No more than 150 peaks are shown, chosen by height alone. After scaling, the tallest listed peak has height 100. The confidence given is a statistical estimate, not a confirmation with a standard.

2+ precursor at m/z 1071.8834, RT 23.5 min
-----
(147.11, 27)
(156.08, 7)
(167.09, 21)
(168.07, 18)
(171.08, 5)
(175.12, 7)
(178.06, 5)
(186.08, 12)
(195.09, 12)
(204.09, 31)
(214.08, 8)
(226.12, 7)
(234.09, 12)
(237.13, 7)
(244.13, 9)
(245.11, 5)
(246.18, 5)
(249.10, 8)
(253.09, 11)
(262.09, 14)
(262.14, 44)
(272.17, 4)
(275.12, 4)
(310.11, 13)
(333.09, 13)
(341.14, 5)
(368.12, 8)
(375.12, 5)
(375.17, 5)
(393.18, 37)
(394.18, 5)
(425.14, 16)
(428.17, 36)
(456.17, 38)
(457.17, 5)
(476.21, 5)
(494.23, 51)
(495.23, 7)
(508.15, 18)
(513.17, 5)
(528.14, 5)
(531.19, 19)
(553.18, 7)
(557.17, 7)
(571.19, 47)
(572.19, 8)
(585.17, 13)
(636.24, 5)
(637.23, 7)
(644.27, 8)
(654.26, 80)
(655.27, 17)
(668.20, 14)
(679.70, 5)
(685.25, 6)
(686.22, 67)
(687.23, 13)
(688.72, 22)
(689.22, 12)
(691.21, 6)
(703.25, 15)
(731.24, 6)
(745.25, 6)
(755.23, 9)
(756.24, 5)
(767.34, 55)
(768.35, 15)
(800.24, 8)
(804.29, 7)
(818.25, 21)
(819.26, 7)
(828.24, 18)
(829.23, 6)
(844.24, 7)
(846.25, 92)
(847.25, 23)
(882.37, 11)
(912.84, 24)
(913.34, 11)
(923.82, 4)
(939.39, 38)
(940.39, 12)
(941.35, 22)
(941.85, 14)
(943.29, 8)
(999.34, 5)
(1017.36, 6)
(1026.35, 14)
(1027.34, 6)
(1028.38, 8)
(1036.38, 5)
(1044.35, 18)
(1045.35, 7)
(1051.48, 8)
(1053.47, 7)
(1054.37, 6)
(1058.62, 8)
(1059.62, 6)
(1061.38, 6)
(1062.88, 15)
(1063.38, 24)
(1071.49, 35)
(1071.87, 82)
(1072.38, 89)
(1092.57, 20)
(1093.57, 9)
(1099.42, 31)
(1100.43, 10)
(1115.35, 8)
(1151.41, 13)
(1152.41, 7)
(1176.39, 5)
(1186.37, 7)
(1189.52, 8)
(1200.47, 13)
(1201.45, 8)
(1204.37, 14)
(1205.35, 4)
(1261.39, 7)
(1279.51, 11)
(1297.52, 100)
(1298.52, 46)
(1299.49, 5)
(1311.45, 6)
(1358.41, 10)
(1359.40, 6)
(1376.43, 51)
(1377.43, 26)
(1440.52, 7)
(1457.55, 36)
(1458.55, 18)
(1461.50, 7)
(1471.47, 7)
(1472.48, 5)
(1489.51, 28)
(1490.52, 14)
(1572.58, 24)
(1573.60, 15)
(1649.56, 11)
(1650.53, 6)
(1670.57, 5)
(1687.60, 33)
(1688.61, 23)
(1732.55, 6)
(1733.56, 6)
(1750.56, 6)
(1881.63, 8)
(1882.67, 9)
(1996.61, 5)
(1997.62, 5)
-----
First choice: SC(+71.04)GHDDC(+57.02)PTC(+57.02)GDIC(+57.02)TMDK
Match probability: 90%
PTMs: propionamide on C2, carbamidomethylation on C7, carbamidomethylation on C10 and carbamidomethylation on C14; Chemical formula: C80H127N25O34S5; Theoretical neutral mass: 2141.7581 Da; Mass error: -2.7 ppm; Backbone bonds with an ion: 17 of 17; Measured neutral mass: 2141.752 Da; Residues whose order the peaks leave open: none
Annotation: 147.11: y1 | 167.09: int GH-CO | 195.09: int GH | 234.09: a2 | 244.13: y2-H2O | 245.11: y2-NH3 | 253.09: int HD | 262.09: b2 | 262.14: y2 | 310.11: int GHD | 333.09: int C(+57.02)GD | 368.12: int HDD | 375.17: y3-H2O | 393.18: y3 | 425.14: int GHDD | 428.17: a4 | 456.17: b4 | 457.17: b4+i | 476.21: y4-H2O | 494.23: y4 | 508.15: int C(+57.02)TMD | 531.19: int PTC(+57.02)GD | 553.18: b5-H2O | 571.19: b5 | 572.19: b5+i | 636.24: y5-H2O | 637.23: y5-NH3 | 654.26: y5 | 655.27: y5+i | 686.22: b6 | 687.23: b6+i | 688.72: b12(2+) | 689.22: b12(2+)+i | 745.25: b13(2+) | 767.34: y6 | 768.35: y6+i | 818.25: a7 | 819.26: a7+i | 828.24: b7-H2O | 846.25: b7 | 847.25: b7+i | 882.37: y7 | 912.84: y15(2+) | 913.34: y15(2+)+i | 939.39: y8 | 940.39: y8+i | 941.35: y16(2+) | 941.85: y16(2+)+i | 943.29: b8 | 1026.35: b9-H2O | 1027.34: b9-H2O+i | 1028.38: y17(2+) | 1044.35: b9 | 1045.35: b9+i | 1062.88: p-H2O(2+) | 1063.38: p-NH3(2+) | 1099.42: y9 | 1100.43: y9+i | 1176.39: a10 | 1186.37: b10-H2O | 1200.47: y10 | 1204.37: b10 | 1279.51: y11-H2O | 1297.52: y11 | 1298.52: y11+i | 1358.41: b12-H2O | 1376.43: b12 | 1377.43: b12+i | 1440.52: y12-NH3 | 1457.55: y12 | 1458.55: y12+i | 1489.51: b13 | 1490.52: b13+i | 1572.58: y13 | 1573.60: y13+i | 1649.56: b14 | 1687.60: y14 | 1688.61: y14+i | 1881.63: b16

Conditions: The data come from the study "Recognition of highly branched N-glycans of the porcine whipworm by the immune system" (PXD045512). Species: Trichuris suis. The digest was prepared with trypsin. Acquisition was done on Q Exactive.